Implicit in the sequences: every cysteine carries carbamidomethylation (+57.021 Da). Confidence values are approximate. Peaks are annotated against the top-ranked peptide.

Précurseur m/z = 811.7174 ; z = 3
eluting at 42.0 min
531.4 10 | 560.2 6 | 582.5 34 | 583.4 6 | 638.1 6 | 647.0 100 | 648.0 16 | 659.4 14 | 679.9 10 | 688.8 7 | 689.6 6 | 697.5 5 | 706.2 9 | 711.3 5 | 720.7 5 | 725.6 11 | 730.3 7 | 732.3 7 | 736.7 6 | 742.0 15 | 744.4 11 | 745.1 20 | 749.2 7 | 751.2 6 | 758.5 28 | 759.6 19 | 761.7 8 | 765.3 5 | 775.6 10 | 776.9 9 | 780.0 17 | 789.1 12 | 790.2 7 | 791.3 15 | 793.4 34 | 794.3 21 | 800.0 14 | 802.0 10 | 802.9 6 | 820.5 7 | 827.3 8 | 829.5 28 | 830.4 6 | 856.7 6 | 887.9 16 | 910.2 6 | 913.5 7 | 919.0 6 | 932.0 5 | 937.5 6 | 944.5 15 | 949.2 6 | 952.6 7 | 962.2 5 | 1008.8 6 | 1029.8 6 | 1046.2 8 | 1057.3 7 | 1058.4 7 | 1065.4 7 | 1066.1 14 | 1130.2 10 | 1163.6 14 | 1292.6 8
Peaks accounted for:
- y4, 531.4
- b5, 560.2
- y5, 659.4
- b13-H2O 2+, 679.9
- y6, 758.5
- b15-H2O 2+, 780.0
- b15 2+, 789.1
- b8, 827.3
- b16-H2O 2+, 829.5
- b17 2+, 887.9
- y17 2+, 937.5
- y8, 944.5
- b21 2+, 1130.2
Peptide: AQEACGPLEM[+15.9949]DSALSVVQNLER
Probability: 90%
Other contenders: none
Molecular formula: C99H165N29O38S2
Precursor mass error: -0.3 ppm
Matched intensity: 23%
Cleavages seen: 8 of 21
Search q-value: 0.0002
From protein: Talin 1 (TLN1, A0A9L0T6A2)
Location: 1041-1062
Neutral mass: 2432.130 Da
Order not fixed by the main ion series: A1-C5, G6-L8, E9-L14, N19-E21

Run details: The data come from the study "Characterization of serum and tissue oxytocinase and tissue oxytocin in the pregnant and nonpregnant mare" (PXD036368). The sample was sourced from Equus caballus. The study characterizes oxytocinase (LNPEP) and oxytocin (OXT) in mares across reproductive states and tissues. For LC-MS/MS, SDS-PAGE gel bands at the expected molecular weights of LNPEP (about 115-150 kDa) and OXT (about 10-17 kDa) were excised from equine tissue extracts to confirm protein identity. Protease used: trypsin. Mass spectrometer used: Orbitrap Fusion. The fragment scans are low resolution (about ±0.5 m/z).